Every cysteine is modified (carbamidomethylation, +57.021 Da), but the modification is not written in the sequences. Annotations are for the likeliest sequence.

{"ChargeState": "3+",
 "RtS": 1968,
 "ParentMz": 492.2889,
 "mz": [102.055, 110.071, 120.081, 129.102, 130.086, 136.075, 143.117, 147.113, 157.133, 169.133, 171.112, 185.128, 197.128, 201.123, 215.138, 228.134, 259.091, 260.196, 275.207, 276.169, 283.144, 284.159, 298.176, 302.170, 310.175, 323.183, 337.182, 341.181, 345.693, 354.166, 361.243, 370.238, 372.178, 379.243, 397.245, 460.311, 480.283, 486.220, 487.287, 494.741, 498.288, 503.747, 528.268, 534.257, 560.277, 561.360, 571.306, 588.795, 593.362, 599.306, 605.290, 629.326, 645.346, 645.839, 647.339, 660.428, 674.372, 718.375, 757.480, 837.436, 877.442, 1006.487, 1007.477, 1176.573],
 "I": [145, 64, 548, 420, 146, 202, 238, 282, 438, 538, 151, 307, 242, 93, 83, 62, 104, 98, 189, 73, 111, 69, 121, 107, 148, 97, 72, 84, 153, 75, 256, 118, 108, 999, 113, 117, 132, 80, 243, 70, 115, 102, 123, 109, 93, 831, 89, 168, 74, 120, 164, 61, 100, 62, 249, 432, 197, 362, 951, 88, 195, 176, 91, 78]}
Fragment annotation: 147.113 [y1 +K]; 260.196 [y2 +I]; 361.243 [y3 +T]; 460.311 [y4 +V]; 561.360 [y5 +T]; 660.428 [y6 +V]; 757.480 [y7 +P]; 379.243 [y7(2+)]; 276.169 [b2 +FK]; 534.257 [b4 +EE]; 647.339 [b5 +L]; 718.375 [b6 +A]; 129.102 [y1-H2O]; 130.086 [y1-NH3]; 370.238 [y7-H2O(2+)]; 629.326 [b5-H2O]; 157.133 [internal LA-CO]; 169.133 [internal PV-CO]; 185.128 [internal LA]; 197.128 [internal PV]; 201.123 [internal VT]; 215.138 [internal TI]; 259.091 [internal EE]; 284.159 [internal TVT-H2O]; 298.176 [internal PVT]; 302.170 [internal TVT]; 354.166 [internal EEL-H2O]; 372.178 [internal EEL]; 397.245 [internal PVTV]; 498.288 [internal PVTVT]; 102.055 [Imm-E]; 120.081 [Imm-F]
What it could be:
* FKEELAPVTVTIK (very strong, 99%)
PTMs: none; Formula: C69H115N15O20; Mass error: +0.4 ppm; Matched intensity: 68%; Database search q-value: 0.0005

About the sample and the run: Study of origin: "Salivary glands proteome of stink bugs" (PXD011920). Experimental condition: material: salivary glands (mature females); extract: soluble protein, trypsin digest. Cleavage enzyme: trypsin. The mass spectrometer used for acquisition was Q Exactive Plus.